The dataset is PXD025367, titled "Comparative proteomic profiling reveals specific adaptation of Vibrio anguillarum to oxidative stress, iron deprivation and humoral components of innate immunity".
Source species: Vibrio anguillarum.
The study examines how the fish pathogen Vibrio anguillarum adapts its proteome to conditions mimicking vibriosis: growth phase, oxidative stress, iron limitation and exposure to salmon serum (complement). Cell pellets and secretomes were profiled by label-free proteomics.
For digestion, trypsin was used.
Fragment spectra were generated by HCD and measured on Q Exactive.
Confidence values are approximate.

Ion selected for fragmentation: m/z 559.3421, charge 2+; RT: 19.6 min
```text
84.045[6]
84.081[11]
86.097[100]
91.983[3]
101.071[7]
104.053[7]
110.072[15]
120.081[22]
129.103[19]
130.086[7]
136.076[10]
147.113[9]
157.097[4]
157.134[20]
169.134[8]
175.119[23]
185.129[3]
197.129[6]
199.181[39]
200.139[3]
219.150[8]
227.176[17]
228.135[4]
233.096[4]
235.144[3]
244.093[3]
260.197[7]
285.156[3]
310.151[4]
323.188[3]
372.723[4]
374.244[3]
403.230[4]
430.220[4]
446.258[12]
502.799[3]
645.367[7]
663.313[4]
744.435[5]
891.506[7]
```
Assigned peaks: {"y1 +R": 175.119, "y3 +LD": 403.230, "y5 +NK": 645.367, "y5++": 323.188, "y6 +V": 744.435, "y6++": 372.723, "y7 +F": 891.506, "y7++": 446.258, "y8++ +I": 502.799, "b2 +LI": 227.176, "b3 +F": 374.244, "a2": 199.181, "imm K-NH3": 84.081, "imm L/I": 86.097, "imm F": 120.081}
Putative IDs:
* LIFVNKLDR: 99%
PTMs: none | Formula: C52H88N14O13 | Monoisotopic mass: 1116.6655 Da | Protein: Elongation factor G (fusA, A0A191W5W9) | Organism: Vibrio anguillarum | Neutral mass: 1116.670 Da | Order taken from the database: N5-K6, L7-D8